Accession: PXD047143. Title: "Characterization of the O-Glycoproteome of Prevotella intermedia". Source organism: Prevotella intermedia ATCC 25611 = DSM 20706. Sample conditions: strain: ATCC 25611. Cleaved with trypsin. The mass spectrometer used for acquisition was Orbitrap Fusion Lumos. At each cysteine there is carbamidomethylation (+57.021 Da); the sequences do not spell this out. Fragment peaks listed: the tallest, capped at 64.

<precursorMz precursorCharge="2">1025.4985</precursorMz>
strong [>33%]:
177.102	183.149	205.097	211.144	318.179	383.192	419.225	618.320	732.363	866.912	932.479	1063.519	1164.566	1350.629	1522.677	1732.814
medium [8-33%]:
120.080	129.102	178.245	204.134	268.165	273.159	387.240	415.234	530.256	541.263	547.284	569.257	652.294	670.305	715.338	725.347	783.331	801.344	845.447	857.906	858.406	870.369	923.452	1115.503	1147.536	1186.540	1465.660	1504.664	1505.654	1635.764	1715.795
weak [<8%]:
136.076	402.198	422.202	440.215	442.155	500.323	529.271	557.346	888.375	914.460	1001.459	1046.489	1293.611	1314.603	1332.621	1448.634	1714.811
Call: GFLPIGDGETMSLNAQTNGK - very high
Modified residues: none
Chemical formula: C87H140N24O31S
Precursor error: -0.6 ppm
Explained intensity: 88%
Bonds covered: 17 of 19
Residues whose order the peaks leave open: G1-F2, G19-K20
Fragment annotation: {"204.13": "y2 +GK", "419.23": "y4 +TN", "547.28": "y5 +Q", "618.32": "y6 +A", "732.36": "y7 +N", "845.45": "y8 +L", "932.48": "y9 +S", "1063.52": "y10 +M", "1164.57": "y11 +T", "1293.61": "y12 +E", "1350.63": "y13 +G", "1465.66": "y14 +D", "1522.68": "y15 +G", "1635.76": "y16 +I", "866.91": "y17++ +P", "923.45": "y18++ +L", "205.10": "b2 +GF", "318.18": "b3 +L", "415.23": "b4 +P", "1732.81": "b17", "129.10": "y1-H2O", "402.20": "y4-NH3", "529.27": "y5-H2O", "530.26": "y5-NH3", "715.34": "y7-NH3", "914.46": "y9-H2O", "1046.49": "y10-NH3", "1147.54": "y11-NH3", "1332.62": "y13-H2O", "1448.63": "y14-NH3", "1504.66": "y15-H2O", "1505.65": "y15-NH3", "857.91": "y17-H2O++", "858.41": "y17-NH3++", "1714.81": "b17-H2O", "1715.80": "b17-NH3", "177.10": "a2", "387.24": "a4", "183.15": "int(LP-CO)", "211.14": "int(LP)", "268.17": "int(PIG)", "383.19": "int(PIGD)", "440.22": "int(PIGDG)", "569.26": "int(PIGDGE)", "120.08": "immonium F"}